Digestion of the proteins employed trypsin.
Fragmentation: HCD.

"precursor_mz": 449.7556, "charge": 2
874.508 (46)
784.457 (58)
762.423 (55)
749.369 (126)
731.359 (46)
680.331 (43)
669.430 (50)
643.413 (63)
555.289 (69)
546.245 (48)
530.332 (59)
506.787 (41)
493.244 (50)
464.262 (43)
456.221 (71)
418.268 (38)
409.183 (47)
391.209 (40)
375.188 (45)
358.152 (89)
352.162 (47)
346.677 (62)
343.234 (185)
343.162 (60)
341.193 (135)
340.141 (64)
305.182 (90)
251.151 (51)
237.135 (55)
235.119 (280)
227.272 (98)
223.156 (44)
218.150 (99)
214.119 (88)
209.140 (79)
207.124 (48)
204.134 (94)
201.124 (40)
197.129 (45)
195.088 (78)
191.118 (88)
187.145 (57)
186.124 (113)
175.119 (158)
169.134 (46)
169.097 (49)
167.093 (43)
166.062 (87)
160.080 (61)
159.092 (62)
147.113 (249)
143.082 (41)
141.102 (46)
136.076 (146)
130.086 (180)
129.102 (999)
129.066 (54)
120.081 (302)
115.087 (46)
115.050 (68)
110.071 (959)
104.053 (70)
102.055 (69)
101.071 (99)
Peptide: (carb)-ADLNVPVK (toss-up)
Neutral mass: 897.497 Da
Annotated peaks:
115.05 → b1
129.10 → y1-H2O
130.09 → y1-NH3
147.11 → y1
343.16 → b3
343.23 → y3
669.43 → y6
784.46 → y7